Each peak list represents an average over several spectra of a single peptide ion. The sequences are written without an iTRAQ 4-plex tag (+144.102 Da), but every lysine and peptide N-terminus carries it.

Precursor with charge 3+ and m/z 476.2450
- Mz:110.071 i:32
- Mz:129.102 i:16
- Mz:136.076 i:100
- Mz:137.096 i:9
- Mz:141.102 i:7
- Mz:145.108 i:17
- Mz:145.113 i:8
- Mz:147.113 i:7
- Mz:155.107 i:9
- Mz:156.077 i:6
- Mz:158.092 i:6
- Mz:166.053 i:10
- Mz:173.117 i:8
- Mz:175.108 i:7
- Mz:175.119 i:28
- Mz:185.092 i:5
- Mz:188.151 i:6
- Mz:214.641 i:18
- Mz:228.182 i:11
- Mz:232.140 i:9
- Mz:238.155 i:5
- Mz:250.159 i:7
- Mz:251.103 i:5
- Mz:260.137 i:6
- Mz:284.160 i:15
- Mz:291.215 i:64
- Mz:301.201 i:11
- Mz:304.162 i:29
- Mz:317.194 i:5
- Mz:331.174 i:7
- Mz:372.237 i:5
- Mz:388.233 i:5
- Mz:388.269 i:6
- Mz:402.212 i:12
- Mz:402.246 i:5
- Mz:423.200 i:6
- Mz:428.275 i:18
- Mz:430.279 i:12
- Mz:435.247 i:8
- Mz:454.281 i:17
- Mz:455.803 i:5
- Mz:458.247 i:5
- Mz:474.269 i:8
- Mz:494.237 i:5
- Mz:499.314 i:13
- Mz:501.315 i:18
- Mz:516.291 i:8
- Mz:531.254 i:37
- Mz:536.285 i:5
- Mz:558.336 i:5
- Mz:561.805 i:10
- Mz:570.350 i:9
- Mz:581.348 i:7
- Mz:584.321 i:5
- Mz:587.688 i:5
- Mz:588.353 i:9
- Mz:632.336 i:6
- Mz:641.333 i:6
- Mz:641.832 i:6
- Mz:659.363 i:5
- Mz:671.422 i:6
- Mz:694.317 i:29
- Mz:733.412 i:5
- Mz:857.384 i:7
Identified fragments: 291.215 y1, 428.275 y2, 214.641 y2++, 499.314 y3, 250.159 y3++, 570.350 y4, 733.412 y5, 331.174 b2, 402.212 b3, 531.254 b4, 694.317 b5, 857.384 b6, 188.151 a1, 110.071 immonium H, 136.076 immonium Y, 145.108 whole tag
Putative peptide: ADAEYYAAHK (secure)
Elemental formula: C59[13C]6H95N15[15N]2O19
Explained intensity: 48%
Backbone bonds with an ion: 8 of 9
Residues whose order the peaks leave open: A1-D2

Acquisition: The biological material was derived from Plasmodium falciparum. Acquired with HCD fragmentation.